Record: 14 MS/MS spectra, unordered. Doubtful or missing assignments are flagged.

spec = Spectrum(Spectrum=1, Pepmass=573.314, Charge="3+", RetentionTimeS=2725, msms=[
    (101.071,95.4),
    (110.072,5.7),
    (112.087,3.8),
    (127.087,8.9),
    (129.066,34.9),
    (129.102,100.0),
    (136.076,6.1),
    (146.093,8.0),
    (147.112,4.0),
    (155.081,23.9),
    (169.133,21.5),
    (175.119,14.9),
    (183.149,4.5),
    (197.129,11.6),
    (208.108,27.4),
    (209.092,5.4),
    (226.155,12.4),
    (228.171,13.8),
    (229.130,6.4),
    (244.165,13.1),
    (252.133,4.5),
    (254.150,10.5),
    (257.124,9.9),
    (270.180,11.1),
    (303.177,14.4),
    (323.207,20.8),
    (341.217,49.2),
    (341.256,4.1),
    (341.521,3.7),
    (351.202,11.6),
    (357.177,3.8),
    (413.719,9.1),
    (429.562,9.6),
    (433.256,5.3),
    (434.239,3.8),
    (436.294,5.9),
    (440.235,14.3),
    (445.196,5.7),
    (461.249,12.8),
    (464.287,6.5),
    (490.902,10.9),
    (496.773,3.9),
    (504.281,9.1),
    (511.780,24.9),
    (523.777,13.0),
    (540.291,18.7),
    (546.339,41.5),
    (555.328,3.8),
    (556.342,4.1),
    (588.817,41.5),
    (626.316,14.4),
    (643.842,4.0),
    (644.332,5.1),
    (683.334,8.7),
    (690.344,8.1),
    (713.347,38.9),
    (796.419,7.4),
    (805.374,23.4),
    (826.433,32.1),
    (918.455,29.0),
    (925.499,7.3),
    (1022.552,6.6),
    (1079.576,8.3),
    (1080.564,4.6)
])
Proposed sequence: GVKGAQPGPVLSWHQR with an M+1 precursor
Conf.: confident
Assigned peaks:
129.10 → a2
101.07 → imm. Q
588.82 → y10++
713.35 → y5
826.43 → y6
511.78 → y8++
540.29 → y9++
175.12 → y1
303.18 → y2
626.32 → y4
440.24 → y3
351.20 → internal PGPV
254.15 → internal GPV
257.12 → internal GAQ
413.72 → y6++
1079.58 → y9
925.50 → y7
1022.55 → y8
464.29 → internal PGPVL
110.07 → imm. H
644.33 → y11-NH3++
252.13 → internal PGP
643.84 → y11-H2O++
357.18 → y5++
112.09 → imm. R-NH3

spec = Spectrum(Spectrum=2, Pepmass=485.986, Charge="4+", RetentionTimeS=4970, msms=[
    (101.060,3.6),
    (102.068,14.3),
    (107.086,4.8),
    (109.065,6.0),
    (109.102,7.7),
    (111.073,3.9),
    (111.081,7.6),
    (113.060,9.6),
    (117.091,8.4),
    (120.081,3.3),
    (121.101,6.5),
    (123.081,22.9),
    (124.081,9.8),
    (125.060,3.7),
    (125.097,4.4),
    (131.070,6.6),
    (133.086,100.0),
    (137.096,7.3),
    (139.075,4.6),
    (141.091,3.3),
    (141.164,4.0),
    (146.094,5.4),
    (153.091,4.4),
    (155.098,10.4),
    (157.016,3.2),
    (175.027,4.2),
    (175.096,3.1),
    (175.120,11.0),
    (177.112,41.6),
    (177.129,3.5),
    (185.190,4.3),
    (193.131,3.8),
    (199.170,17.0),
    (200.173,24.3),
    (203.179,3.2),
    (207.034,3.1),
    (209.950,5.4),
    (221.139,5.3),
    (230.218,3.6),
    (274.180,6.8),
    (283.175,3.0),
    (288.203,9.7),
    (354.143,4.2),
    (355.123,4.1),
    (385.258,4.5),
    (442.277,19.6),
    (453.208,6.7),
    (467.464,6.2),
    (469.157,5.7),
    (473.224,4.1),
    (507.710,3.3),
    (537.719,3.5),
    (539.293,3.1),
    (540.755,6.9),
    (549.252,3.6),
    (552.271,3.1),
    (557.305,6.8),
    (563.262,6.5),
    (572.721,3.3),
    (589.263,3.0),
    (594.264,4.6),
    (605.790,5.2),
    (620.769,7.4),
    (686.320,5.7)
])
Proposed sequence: QENVVALLGYC(cam)VDGPLR and a calcium ion in place of two protons (+37.947 Da), position not fixed by the fragments
Conf.: possible
Assigned peaks:
442.28 → y4
175.12 → y1
288.20 → y2
453.21 → b4-H2O
686.32 → y12++
594.26 → y10++
385.26 → y3
354.14 → b3-H2O
355.12 → b3-NH3
193.13 → y3++
537.72 → y9++
552.27 → b5-H2O

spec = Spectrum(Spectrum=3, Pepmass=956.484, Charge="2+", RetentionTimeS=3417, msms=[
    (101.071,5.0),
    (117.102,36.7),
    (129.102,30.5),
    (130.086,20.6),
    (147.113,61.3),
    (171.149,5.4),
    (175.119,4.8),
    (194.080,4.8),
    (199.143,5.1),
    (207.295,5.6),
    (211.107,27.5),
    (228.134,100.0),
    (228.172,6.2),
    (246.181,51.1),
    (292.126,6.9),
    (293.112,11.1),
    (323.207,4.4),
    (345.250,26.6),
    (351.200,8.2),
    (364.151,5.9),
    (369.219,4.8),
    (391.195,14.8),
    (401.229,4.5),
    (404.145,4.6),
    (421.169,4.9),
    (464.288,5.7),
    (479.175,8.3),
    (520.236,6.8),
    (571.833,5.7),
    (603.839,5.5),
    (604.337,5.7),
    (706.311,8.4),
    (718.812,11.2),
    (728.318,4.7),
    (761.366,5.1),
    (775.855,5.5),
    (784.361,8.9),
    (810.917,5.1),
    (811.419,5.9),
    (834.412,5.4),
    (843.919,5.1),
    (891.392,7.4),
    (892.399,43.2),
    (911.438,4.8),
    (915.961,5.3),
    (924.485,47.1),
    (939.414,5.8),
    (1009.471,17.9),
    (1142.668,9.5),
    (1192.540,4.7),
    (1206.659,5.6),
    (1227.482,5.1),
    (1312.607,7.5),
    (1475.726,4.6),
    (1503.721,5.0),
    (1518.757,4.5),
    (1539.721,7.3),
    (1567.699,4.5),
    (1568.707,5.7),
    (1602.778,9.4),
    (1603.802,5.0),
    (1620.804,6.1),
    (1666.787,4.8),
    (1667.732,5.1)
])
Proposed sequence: VQYEADFRPNM(ox)SIVVK
Conf.: confident
Assigned peaks:
228.13 → b2
147.11 → y1
246.18 → y2
924.49 → parent-CH4SO++
129.10 → y1-H2O
211.11 → b2-NH3
345.25 → y3
130.09 → y1-NH3
1009.47 → b8
391.20 → b3
718.81 → b12-H2O++
293.11 → internal YE
1142.67 → y10-CH4SO
1602.78 → b14-CH4SO
784.36 → b13++
706.31 → b6
479.18 → internal YEAD
1539.72 → a13
292.13 → internal QY
520.24 → b4
228.17 → y2-H2O
364.15 → internal YEA
571.83 → y10-CH4SO++
1568.71 → b13 isotope
604.34 → y10++ isotope
1206.66 → y10
603.84 → y10++
775.86 → b13-NH3++
834.41 → y14-NH3++
171.15 → internal VV-CO
199.14 → internal VV
1503.72 → b13-CH4SO
101.07 → imm. Q
421.17 → internal QYE
1666.79 → b14
401.23 → internal FRP
1567.70 → b13

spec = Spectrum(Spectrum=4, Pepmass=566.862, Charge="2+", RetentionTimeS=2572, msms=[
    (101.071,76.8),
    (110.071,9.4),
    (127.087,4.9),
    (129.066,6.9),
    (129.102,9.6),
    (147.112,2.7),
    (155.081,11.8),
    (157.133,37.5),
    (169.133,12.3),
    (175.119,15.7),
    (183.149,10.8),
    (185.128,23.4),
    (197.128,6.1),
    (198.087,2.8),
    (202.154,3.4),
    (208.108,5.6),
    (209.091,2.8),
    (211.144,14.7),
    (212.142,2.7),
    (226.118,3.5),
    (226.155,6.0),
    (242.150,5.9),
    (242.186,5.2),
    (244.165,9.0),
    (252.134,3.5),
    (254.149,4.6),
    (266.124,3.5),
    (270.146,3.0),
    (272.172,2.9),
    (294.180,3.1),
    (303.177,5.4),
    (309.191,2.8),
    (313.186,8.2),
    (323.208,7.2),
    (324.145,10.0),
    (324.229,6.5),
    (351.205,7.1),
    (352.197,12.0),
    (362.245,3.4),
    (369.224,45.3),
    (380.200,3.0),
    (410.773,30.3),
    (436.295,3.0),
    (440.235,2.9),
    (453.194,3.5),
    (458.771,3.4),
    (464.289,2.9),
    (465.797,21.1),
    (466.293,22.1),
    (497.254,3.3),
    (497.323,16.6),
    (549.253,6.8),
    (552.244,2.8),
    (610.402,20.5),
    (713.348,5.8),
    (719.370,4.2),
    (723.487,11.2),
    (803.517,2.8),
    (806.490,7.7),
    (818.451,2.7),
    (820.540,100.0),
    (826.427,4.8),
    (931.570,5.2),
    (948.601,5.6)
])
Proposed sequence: ALQPLLKPPR
Conf.: likely
Assigned peaks:
820.54 → y7
101.07 → imm. Q
369.22 → y3
157.13 → a2
410.77 → y7++
185.13 → b2
466.29 → y8-NH3++
610.40 → y5
497.32 → y4
175.12 → y1
211.14 → internal PL
352.20 → y3-NH3
723.49 → y6
183.15 → internal PL-CO
313.19 → b3
323.21 → internal KPP
324.23 → internal PLL
226.16 → internal KP
242.15 → internal LQ
948.60 → y8
931.57 → y8-NH3
242.19 → internal LK
226.12 → internal QP
362.25 → y6++
436.30 → internal LKPP
272.17 → y2
803.52 → y7-NH3

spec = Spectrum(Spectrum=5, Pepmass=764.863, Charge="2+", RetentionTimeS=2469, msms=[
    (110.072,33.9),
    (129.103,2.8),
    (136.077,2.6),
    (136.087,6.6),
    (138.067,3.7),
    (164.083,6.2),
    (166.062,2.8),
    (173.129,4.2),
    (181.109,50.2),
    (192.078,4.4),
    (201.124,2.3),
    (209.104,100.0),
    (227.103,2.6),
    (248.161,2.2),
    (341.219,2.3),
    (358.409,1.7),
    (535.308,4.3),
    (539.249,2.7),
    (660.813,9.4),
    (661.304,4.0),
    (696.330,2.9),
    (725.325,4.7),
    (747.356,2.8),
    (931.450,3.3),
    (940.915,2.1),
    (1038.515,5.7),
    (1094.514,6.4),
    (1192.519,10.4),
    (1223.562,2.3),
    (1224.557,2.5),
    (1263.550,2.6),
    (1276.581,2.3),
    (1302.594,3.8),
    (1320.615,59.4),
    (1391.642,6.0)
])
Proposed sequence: unassigned

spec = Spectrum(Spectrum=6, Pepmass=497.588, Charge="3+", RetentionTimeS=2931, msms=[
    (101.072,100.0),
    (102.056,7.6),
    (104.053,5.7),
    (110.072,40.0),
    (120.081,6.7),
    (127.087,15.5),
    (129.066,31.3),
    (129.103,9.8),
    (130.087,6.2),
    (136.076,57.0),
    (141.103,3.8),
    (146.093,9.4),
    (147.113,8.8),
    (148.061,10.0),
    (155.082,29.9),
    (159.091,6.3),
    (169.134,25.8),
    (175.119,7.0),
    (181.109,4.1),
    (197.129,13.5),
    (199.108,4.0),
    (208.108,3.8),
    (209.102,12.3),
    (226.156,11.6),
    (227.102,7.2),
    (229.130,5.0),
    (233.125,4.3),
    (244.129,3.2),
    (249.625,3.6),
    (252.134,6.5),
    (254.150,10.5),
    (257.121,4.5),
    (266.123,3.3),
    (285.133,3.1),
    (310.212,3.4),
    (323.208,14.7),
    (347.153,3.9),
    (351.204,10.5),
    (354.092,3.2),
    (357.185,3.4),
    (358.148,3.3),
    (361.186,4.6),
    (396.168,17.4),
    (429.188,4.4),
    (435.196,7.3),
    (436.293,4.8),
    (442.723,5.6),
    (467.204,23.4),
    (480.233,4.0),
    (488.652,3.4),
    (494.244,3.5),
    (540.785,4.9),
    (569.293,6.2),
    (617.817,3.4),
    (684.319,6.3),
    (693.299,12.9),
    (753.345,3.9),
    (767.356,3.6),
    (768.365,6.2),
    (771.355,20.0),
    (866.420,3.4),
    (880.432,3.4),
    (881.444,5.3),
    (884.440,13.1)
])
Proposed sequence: GAQPGPVLSW(diox)YQR
Conf.: probable
Assigned peaks:
101.07 → a2
136.08 → imm. Y
129.07 → b2
155.08 → internal PG
169.13 → internal PV-CO
771.36 → y5
127.09 → internal PG-CO
197.13 → internal PV
884.44 → y6
254.15 → internal GPV
351.20 → internal PGPV
175.12 → y1
159.09 → imm. W
684.32 → y4
569.29 → y9++
442.72 → y6++
229.13 → a3
540.79 → y8++
257.12 → b3
753.35 → y5-H2O
617.82 → y10++
866.42 → y6-H2O

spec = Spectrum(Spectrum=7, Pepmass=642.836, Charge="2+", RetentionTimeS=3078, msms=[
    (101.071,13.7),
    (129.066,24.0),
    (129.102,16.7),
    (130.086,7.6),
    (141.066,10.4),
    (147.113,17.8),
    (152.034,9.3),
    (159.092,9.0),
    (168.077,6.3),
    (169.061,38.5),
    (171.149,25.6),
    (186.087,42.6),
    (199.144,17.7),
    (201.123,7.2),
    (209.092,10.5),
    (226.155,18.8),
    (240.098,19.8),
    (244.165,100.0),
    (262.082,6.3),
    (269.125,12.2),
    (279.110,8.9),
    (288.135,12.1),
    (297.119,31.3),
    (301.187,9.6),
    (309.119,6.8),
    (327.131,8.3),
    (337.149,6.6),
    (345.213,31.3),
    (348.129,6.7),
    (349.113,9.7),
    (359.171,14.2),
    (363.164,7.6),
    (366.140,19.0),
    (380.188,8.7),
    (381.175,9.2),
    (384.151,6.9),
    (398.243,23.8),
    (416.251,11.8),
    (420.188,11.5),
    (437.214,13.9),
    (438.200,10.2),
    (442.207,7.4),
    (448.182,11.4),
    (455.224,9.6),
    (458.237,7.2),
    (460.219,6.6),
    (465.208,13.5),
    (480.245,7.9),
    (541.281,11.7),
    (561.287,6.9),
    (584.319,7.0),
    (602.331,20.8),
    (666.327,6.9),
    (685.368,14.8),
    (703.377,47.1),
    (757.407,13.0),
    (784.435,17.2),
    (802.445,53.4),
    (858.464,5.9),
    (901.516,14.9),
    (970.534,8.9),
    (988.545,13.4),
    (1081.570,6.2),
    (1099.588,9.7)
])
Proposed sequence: GQQ(-nh3)SVVTWATPK
Conf.: likely
Assigned peaks:
244.17 → y2
802.45 → y7
703.38 → y6
186.09 → b2
169.06 → b2-NH3
297.12 → b3
345.21 → y3
171.15 → internal VV-CO
398.24 → y4-H2O
602.33 → y5
240.10 → internal QQ(-nh3)
366.14 → b4-H2O
226.16 → y2-H2O
147.11 → y1
199.14 → internal VV
784.44 → y7-H2O
129.10 → y1-H2O
901.52 → y8
685.37 → y6-H2O
359.17 → internal TWA
101.07 → imm. Q
465.21 → b5-H2O
988.55 → y9
269.13 → a3
288.14 → internal TW
416.25 → y4
1099.59 → y10
159.09 → imm. W
279.11 → b3-H2O
970.53 → y9-H2O
327.13 → internal QQ(-nh3)S
130.09 → y1-NH3
201.12 → internal VT
458.24 → internal VTWA
584.32 → y5-H2O
384.15 → b4
309.12 → internal QQ(-nh3)S-H2O
460.22 → internal TWAT
168.08 → b2-H2O
1081.57 → y10-H2O

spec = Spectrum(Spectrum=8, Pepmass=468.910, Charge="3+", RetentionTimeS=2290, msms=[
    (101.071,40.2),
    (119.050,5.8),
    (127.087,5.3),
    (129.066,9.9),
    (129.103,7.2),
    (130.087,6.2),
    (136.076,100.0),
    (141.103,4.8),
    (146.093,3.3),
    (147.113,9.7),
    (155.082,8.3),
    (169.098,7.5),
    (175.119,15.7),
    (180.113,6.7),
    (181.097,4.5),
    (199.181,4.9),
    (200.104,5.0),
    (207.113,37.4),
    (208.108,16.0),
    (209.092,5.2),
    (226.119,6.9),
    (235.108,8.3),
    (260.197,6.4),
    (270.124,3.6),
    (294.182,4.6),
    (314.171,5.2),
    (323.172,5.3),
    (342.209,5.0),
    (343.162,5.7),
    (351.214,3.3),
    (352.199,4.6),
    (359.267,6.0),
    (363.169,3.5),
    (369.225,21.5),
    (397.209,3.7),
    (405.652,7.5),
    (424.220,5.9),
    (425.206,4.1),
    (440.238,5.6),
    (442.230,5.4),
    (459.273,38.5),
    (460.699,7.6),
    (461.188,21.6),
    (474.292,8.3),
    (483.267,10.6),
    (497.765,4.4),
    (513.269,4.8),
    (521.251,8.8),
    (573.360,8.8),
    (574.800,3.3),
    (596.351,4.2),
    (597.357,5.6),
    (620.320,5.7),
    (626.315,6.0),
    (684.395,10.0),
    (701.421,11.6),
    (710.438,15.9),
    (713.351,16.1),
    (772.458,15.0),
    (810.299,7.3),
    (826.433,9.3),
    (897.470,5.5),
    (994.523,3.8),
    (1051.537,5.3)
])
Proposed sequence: GAQPGPALSWHQR
Conf.: likely
Assigned peaks:
101.07 → a2
713.35 → y5
175.12 → y1
129.07 → b2
826.43 → y6
626.32 → y4
440.24 → y3
897.47 → y7
1051.54 → y9
497.77 → y8++
994.52 → y8
574.80 → y10++

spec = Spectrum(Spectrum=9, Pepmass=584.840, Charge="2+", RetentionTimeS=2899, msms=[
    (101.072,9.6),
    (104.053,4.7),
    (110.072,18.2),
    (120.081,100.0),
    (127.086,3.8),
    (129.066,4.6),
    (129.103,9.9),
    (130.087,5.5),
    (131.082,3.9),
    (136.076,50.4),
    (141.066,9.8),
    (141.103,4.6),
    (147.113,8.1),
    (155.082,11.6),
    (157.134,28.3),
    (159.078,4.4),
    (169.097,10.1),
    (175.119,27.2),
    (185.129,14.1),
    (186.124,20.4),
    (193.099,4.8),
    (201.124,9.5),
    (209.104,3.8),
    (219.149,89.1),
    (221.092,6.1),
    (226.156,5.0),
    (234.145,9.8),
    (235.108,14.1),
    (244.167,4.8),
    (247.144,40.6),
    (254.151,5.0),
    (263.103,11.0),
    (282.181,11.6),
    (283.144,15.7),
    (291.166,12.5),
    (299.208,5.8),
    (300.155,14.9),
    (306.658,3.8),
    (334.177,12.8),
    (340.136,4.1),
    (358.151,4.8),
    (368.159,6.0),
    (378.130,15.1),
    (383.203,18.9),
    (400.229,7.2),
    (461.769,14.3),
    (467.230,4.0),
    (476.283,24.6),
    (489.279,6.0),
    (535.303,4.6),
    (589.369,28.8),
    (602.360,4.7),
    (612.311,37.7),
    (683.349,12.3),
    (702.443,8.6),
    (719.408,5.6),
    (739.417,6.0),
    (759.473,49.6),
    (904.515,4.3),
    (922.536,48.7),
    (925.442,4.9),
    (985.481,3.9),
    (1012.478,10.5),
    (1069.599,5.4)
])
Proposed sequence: VFYGILK(cam)SGK
Conf.: probable
Assigned peaks:
120.08 → imm. F
219.15 → a2
136.08 → imm. Y
759.47 → y7
922.54 → y8
247.14 → b2
589.37 → y5
476.28 → y4
186.12 → y2-H2O
461.77 → y8++
334.18 → internal YGI
291.17 → y3
129.10 → y1-H2O
702.44 → y6
147.11 → y1
221.09 → internal YG
368.16 → internal FYG
299.21 → internal LK(cam)
130.09 → y1-NH3
1069.60 → y9
193.10 → internal YG-CO
535.30 → y9++
904.52 → y8-H2O
467.23 → b4

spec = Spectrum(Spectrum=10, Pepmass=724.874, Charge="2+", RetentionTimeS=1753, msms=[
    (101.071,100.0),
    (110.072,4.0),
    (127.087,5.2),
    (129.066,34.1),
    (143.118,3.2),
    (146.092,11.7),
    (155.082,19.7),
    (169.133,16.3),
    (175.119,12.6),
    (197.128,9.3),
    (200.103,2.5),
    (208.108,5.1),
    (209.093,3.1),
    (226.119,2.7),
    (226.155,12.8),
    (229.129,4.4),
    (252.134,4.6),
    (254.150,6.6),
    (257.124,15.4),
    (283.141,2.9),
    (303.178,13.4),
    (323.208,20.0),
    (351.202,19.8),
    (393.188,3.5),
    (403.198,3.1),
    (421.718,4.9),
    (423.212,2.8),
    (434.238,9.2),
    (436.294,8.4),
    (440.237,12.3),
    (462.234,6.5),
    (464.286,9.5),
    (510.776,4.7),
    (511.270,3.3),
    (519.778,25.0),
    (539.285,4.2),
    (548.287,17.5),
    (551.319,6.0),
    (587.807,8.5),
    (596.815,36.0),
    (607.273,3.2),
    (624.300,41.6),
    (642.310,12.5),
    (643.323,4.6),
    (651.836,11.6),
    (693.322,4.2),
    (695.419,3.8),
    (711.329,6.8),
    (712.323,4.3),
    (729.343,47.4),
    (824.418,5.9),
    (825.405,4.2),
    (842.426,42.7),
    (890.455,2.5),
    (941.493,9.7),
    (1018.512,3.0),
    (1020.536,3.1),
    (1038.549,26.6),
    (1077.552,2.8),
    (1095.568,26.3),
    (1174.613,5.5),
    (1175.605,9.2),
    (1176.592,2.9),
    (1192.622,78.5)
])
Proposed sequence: GAQPGPVLSW(ox)HQR
Conf.: likely
Assigned peaks:
101.07 → a2
1192.62 → y10
729.34 → y5
842.43 → y6
624.30 → y4-H2O
596.82 → y10++
129.07 → b2
1038.55 → y8
1095.57 → y9
519.78 → y8++
351.20 → internal PGPV
155.08 → internal PG
548.29 → y9++
169.13 → internal PV-CO
257.12 → b3
303.18 → y2
175.12 → y1
642.31 → y4
440.24 → y3
651.84 → y11-H2O++
941.49 → y7
464.29 → internal PGPVL
197.13 → internal PV
1175.61 → y10-NH3
587.81 → y10-H2O++
711.33 → y5-H2O
254.15 → internal GPV
551.32 → internal PGPVLS
824.42 → y6-H2O
1174.61 → y10-H2O
127.09 → internal PG-CO
421.72 → y6++
510.78 → y8-H2O++
252.13 → internal PGP
229.13 → a3
712.32 → y5-NH3
539.29 → y9-H2O++
825.41 → y6-NH3
110.07 → imm. H
393.19 → b5-H2O
511.27 → y8-NH3++
1020.54 → y8-H2O
403.20 → internal LSW(ox)
283.14 → internal QPG
423.21 → y3-NH3
1077.55 → y9-H2O
226.12 → internal QP
200.10 → internal AQ

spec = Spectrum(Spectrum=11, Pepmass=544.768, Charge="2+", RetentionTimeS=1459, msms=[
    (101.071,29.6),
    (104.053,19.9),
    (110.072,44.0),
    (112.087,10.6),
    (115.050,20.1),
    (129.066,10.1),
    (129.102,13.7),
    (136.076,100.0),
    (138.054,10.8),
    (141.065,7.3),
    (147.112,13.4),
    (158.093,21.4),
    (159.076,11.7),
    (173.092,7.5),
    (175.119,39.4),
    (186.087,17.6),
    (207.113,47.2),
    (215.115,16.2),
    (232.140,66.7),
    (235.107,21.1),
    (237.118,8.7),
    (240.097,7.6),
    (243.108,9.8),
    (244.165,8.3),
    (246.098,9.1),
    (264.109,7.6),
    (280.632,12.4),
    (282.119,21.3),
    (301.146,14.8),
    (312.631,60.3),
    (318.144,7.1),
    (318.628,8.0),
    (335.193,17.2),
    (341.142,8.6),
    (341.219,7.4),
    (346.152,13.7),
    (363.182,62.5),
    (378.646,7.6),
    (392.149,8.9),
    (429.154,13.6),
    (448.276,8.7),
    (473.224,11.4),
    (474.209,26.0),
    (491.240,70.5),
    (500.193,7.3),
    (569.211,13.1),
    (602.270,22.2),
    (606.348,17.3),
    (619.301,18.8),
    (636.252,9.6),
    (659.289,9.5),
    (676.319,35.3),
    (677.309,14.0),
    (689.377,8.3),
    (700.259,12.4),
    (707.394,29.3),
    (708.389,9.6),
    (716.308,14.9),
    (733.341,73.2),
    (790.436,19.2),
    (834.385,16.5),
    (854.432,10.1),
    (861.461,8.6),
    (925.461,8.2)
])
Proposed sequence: YAM(ox)TGTLSTK
Conf.: probable
Assigned peaks:
136.08 → imm. Y
207.11 → a2
707.39 → y7
235.11 → b2
104.05 → imm. M
606.35 → y6
335.19 → y3
129.10 → y1-H2O
147.11 → y1
854.43 → y8
448.28 → y4
689.38 → y7-H2O
925.46 → y9
318.14 → b3-CH4SO

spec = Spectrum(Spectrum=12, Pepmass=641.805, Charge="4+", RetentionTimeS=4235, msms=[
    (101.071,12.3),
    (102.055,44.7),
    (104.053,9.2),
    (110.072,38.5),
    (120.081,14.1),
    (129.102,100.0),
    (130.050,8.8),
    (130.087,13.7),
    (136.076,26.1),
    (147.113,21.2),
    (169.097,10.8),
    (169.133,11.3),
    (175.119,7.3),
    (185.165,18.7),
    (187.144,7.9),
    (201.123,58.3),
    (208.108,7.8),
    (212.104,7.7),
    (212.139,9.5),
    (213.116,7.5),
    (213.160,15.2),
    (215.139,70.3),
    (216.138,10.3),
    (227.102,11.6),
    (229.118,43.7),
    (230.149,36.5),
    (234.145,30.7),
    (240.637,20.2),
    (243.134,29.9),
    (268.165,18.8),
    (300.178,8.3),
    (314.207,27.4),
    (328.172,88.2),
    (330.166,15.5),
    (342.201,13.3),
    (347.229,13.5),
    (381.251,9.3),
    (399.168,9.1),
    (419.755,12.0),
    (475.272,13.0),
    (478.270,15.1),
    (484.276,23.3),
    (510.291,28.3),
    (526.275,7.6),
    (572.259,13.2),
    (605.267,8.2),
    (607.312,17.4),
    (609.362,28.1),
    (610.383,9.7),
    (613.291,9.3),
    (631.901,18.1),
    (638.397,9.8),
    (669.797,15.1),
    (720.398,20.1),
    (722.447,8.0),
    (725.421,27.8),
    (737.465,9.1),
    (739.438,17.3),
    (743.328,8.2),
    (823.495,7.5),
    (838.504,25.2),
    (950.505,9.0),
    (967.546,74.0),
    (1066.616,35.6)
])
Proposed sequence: RGNPM(ox)SEQGVHEFQTEIEMLSK with an M+1 precursor
Conf.: probable
Assigned peaks:
129.10 → y1-H2O
328.17 → b3
102.06 → imm. E
110.07 → imm. H
234.15 → y2
147.11 → y1
720.40 → y6
607.31 → y5
669.80 → b12++
478.27 → y4
120.08 → imm. F
130.09 → y1-NH3
347.23 → y3
572.26 → b5
101.07 → imm. Q
104.05 → imm. M
300.18 → a3
743.33 → b13++
213.12 → b4++

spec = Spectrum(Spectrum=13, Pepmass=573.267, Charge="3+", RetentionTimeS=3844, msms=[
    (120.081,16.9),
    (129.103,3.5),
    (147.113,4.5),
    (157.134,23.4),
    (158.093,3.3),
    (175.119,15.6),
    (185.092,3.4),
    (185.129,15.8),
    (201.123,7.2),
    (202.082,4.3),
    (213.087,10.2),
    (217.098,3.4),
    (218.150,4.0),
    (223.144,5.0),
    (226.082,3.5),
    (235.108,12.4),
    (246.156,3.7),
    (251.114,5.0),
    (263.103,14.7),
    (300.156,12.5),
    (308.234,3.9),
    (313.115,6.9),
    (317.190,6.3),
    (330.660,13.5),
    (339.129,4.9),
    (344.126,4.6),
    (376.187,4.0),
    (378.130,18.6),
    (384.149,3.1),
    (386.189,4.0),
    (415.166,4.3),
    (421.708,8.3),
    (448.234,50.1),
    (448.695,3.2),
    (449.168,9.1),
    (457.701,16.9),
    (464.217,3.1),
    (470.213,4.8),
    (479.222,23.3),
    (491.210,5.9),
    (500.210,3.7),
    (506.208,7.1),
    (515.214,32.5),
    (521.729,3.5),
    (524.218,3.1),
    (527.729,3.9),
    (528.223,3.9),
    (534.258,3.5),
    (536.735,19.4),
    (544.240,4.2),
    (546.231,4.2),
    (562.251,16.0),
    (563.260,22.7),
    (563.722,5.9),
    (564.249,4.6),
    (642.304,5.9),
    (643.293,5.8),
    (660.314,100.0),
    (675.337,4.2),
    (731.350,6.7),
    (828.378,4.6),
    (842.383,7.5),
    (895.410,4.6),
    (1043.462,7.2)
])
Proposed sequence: IADFDLSNQ(-nh3)APDMAAR
Conf.: possible
Other contenders: IADFDLSN(-nh3)QAPDMAAR (unlikely)
Too few site-determining ions to place the modification firmly.
Assigned peaks (first sequence):
660.31 → y6
448.23 → y4
157.13 → a2
563.26 → y5
378.13 → internal DFD
120.08 → imm. F
562.25 → b5
185.13 → b2
175.12 → y1
263.10 → internal DF
330.66 → y6++
300.16 → b3
235.11 → internal DF-CO
213.09 → internal PD
449.17 → internal ADFD
842.38 → y8
201.12 → internal LS
1043.46 → y10
313.12 → internal SNQ(-nh3)
731.35 → y7
317.19 → y3
642.30 → y6-H2O
491.21 → internal DFDL
643.29 → y6-NH3
344.13 → internal PDM
202.08 → internal SN
415.17 → internal APDM
675.34 → b6
546.23 → y5-NH3
544.24 → b5-H2O
376.19 → internal FDL
246.16 → y2
226.08 → internal NQ(-nh3)
534.26 → a5
185.09 → internal PD-CO
158.09 → y1-NH3
384.15 → internal SNQ(-nh3)A

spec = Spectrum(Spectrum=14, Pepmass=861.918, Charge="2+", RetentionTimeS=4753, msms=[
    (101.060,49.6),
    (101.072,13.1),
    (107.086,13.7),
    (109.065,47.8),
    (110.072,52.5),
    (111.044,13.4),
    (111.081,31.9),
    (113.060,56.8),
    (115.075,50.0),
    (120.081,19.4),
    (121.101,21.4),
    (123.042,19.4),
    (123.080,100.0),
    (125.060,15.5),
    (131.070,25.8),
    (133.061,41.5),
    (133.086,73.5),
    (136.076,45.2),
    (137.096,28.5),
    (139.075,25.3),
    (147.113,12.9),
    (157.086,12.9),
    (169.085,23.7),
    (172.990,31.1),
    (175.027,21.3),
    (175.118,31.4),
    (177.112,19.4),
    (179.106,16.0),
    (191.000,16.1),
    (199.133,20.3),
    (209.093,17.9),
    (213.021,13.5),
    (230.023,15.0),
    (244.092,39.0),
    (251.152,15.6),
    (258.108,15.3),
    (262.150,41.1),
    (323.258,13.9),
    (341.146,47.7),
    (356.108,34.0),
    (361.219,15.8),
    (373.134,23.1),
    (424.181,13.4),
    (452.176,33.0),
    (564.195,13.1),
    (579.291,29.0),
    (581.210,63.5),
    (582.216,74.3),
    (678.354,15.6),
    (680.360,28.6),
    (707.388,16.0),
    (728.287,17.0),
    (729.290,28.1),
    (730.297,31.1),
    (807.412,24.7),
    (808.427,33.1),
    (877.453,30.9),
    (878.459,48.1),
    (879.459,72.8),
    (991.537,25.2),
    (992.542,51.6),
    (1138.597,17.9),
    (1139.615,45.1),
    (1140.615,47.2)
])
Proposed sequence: QPDNEFLAQ(deam)VSMVSR with an M+1 precursor
Conf.: possible
Other contenders: QPDNEFLAQVSMVSR with an M+2 precursor (unlikely); QPDN(deam)EFLAQVSMVSR with an M+1 precursor (unlikely)
Either deamidation, or the instrument picked a heavier isotope.
Assigned peaks (first sequence):
992.54 → y9 isotope
341.15 → b3
262.15 → y2
175.12 → y1
579.29 → y5
991.54 → y9
807.41 → y7
120.08 → imm. F
209.09 → b2-NH3
1138.60 → y10
361.22 → y3
678.35 → y6
101.07 → a1

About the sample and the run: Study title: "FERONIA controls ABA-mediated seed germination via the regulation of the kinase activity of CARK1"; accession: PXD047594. Derived from Arabidopsis thaliana. IP pull-down proteins on beads denatured in GdmCl, filter-aided trypsin digestion (10 kDa), C18 stage-tip desalting; nanoLC C18 90 min gradient on Q Exactive HF-X, positive DDA top-20 HCD. The sample: material: immunoprecipitated protein; extract: immunoprecipitation, tryptic digest. Protein cleavage by trypsin. Fragmentation: HCD.